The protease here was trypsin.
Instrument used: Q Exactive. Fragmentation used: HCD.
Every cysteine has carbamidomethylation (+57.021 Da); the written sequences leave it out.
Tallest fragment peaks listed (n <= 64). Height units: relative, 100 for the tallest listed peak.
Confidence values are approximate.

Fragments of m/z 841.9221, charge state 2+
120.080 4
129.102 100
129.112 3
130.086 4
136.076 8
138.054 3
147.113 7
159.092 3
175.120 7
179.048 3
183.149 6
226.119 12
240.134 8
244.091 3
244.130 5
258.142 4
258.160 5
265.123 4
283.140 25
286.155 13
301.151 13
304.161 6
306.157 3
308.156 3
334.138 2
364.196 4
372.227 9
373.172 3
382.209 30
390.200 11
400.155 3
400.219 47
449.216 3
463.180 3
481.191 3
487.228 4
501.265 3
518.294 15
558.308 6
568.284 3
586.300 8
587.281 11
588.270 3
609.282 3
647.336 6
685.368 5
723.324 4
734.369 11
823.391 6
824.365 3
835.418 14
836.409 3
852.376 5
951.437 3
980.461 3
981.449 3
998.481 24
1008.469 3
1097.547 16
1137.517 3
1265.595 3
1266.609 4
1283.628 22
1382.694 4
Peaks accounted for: 129.102 is y1-H2O, 130.086 is y1-NH3, 136.076 is immonium Y, 147.113 is y1, 159.092 is immonium W, 244.091 is internal NE, 244.130 is internal DK, 258.142 is y2-H2O, 258.160 is internal VW-CO, 283.140 is b3-H2O, 286.155 is internal VW, 301.151 is b3, 372.227 is a4, 373.172 is y3-NH3, 382.209 is b4-H2O, 390.200 is y3, 400.219 is b4, 449.216 is internal WVY, 481.191 is internal YTSE, 501.265 is y4-NH3, 518.294 is y4, 558.308 is a5, 568.284 is b5-H2O, 586.300 is b5, 647.336 is y5, 685.368 is b6, 734.369 is y6, 835.418 is y7, 980.461 is y8-H2O, 981.449 is y8-NH3, 998.481 is y8, 1097.547 is y9, 1266.609 is y10-NH3, 1283.628 is y10, 1382.694 is y11
Peptide call: GDKVWVYTSEKNEK
Match confidence: confident, 99%
Not ruled out: none in contention
Formula: C75H115N19O25
Calculated mass: 1681.8312 Da
Share of listed intensity explained: 78%
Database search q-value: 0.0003
Observed mass: 1681.830 Da
Order taken from the database: G1-K3, N12-E13